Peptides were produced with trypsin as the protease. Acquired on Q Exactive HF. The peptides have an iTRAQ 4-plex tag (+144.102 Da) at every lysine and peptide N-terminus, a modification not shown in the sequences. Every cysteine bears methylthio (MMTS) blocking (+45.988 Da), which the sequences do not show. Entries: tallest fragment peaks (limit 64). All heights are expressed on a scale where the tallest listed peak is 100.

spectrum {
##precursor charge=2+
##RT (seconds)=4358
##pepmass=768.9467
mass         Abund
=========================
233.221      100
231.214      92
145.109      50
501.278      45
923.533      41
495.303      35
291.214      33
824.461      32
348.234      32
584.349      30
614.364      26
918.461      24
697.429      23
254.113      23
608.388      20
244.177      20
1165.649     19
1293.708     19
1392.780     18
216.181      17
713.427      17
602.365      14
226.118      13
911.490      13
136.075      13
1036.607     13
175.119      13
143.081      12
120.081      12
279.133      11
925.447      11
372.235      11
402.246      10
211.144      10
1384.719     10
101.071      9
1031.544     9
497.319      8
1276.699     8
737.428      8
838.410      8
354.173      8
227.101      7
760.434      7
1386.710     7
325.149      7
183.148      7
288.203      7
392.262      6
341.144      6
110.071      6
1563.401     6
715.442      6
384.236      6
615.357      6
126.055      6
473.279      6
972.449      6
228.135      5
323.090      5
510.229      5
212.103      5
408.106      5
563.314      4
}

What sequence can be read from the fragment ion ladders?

Precursor m/z 768.9467 at 2+ works out to 1535.879 Da neutral mass.

The y-ion series, read from the C-terminus, with a start of 19.018 (water plus a proton):
y1 291.214: +272.196 = K(+144.10)
y2 348.234: +57.020 = G
y3 495.303: +147.069 = F
y4 608.388: +113.085 = L/I
y5 737.428: +129.040 = E
y6 824.461: +87.033 = S
y7 923.533: +99.072 = V
y8 1036.607: +113.074 = L/I
y9 1165.649: +129.042 = E
y10 1293.708: +128.059 = Q
From the final y ion to the whole peptide (MH+): 243.18 = V with the terminal +144.10

b series, reading in from the N-terminus, initial value a proton (1.007):
b1 244.177: +243.170 = V with the terminal +144.10
b2 372.235: +128.058 = Q
b3 501.278: +129.043 = E
b4 614.364: +113.086 = L/I
b5 713.427: +99.063 = V

The match is VQEIVSEIFGK (calculated mass 1535.880 Da). The masses do not tell L from I, so that choice is not read from the ladders.

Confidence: confident
Annotated peaks: 291.214 = y1 +K, 348.234 = y2 +G, 495.303 = y3 +F, 608.388 = y4 +I, 737.428 = y5 +E, 824.461 = y6 +S, 923.533 = y7 +V, 1036.607 = y8 +I, 1165.649 = y9 +E, 1293.708 = y10 +Q, 244.177 = b1 +V, 372.235 = b2 +Q, 501.278 = b3 +E, 614.364 = b4 +I, 713.427 = b5 +V, 1276.699 = y10-17, 911.490 = b7-18, 216.181 = a1, 473.279 = a3, 760.434 = prec-17(2+), 101.071 = Q immonium, 120.081 = F immonium, 145.109 = tag ion